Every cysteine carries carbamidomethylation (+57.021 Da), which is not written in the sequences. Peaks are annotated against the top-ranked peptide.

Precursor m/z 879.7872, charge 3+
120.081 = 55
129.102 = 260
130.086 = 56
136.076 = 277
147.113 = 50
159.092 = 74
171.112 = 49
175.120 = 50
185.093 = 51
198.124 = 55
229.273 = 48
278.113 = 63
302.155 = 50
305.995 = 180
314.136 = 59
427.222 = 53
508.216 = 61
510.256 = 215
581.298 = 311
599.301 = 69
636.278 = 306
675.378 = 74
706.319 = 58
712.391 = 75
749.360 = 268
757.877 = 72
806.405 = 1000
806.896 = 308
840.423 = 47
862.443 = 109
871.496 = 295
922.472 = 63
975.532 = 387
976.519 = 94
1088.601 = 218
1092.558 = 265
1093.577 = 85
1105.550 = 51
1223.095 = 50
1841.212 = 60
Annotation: 171.11 [IG internal], 175.12 [y_1], 185.09 [a_2], 314.14 [b_3], 427.22 [b_4], 510.26 [b_5-H2O], 581.30 [b_6-H2O], 599.30 [b_6], 675.38 [y_6], 712.39 [b_7], 749.36 [y_15-NH3 2+], 757.88 [y_15 2+], 806.41 [y_16 2+], 871.50 [y_8]
Peptide call: (+26)-EGTLTAIGAVSPPGGDTSEPVSQATLR (prob. 0.35)
Observed mass: 2636.340 Da

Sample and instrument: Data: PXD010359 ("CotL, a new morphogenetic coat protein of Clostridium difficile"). The sample originates from Clostridioides difficile 630. The sample: strain: 630; material: spores; extract: total spore proteins, urea 8 M. Digestion was done with trypsin. Spectra were recorded on Q Exactive HF using HCD fragmentation.